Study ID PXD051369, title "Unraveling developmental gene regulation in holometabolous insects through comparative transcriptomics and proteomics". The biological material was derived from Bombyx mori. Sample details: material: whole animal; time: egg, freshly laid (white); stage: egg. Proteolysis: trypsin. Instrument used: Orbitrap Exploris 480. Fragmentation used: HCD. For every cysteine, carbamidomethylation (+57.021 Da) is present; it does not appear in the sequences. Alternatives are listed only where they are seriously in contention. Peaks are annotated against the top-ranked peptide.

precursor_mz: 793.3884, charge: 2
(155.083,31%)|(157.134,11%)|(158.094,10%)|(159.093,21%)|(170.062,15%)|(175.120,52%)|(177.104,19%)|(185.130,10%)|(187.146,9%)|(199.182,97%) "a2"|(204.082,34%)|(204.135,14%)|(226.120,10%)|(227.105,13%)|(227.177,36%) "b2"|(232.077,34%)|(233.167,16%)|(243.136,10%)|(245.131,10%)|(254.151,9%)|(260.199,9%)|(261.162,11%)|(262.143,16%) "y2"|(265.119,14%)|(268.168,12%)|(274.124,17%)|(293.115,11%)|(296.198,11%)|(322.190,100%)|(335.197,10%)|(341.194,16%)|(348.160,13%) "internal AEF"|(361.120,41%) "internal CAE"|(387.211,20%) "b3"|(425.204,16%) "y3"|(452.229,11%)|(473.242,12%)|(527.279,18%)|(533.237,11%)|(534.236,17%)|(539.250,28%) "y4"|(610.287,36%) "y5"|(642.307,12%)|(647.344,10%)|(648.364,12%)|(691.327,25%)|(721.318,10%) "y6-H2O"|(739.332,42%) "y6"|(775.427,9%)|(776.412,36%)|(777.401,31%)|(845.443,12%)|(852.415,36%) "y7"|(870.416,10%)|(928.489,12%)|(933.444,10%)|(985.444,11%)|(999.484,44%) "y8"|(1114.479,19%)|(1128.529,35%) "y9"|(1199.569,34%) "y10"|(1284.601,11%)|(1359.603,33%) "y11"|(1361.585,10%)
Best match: ILCAEFLEANYDK
Chance of being right: 99%
Modified residues: only the fixed ones | Precursor mass error: +8.1 ppm | Intensity explained: 39% | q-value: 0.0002 | Source protein: Protein Mo25 (A0A8R2MAX9) | Neutral mass: 1584.762 Da